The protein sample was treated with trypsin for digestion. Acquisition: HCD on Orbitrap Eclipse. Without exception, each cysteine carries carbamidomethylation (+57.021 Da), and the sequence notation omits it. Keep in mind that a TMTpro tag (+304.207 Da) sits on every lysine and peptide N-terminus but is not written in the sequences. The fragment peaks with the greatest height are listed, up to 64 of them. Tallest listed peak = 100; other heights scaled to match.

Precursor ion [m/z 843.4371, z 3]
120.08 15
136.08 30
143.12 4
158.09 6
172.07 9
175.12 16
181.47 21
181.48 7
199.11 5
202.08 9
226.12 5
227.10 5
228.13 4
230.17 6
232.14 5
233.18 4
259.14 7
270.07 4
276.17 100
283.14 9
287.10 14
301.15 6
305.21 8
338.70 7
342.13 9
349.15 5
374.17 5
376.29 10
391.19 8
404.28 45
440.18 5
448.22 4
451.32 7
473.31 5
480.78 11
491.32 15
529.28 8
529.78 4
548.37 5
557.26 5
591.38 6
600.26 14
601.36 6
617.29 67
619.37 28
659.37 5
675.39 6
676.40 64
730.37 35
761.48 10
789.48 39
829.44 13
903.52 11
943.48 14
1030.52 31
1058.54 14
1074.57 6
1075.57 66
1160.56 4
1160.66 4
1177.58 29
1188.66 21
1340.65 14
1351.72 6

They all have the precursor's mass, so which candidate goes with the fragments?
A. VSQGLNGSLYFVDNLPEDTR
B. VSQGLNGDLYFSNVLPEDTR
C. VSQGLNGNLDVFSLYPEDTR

B: VSQGLNGDLYFSNVLPEDTR. Looking at matched b and y ions, we get 12 for A, 19 for B and 11 for C.

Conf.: 99%
Marked peaks: {"175.12": "y(1)+", "276.17": "y(2)+", "391.19": "y(3)+", "617.29": "y(5)+", "730.37": "y(6)+", "829.44": "y(7)+", "943.48": "y(8)+", "1030.52": "y(9)+", "1177.58": "y(10)+", "1340.65": "y(11)+", "404.28": "b(1)+", "491.32": "b(2)+", "619.37": "b(3)+", "676.40": "b(4)+", "789.48": "b(5)+", "903.52": "b(6)+", "1075.57": "b(8)+", "1188.66": "b(9)+", "1351.72": "b(10)+", "158.09": "y(1)-NH3+", "259.14": "y(2)-NH3+", "374.17": "y(3)-NH3+", "600.26": "y(5)-NH3+", "1160.56": "y(10)-NH3+", "473.31": "b(2)-H2O+", "601.36": "b(3)-H2O+", "659.37": "b(4)-NH3+", "1058.54": "b(8)-NH3+", "376.29": "a(1)+", "591.38": "a(3)+", "761.48": "a(5)+", "1160.66": "a(9)+", "172.07": "int(NG)", "199.11": "int(PE-CO)", "202.08": "int(SN)", "227.10": "int(PE)", "228.13": "int(LN)", "287.10": "int(NGD)", "301.15": "int(SNV)", "342.13": "int(PED)", "349.15": "int(FSN)", "448.22": "int(FSNV)", "120.08": "imm F", "136.08": "imm Y", "305.21": "intact tag"}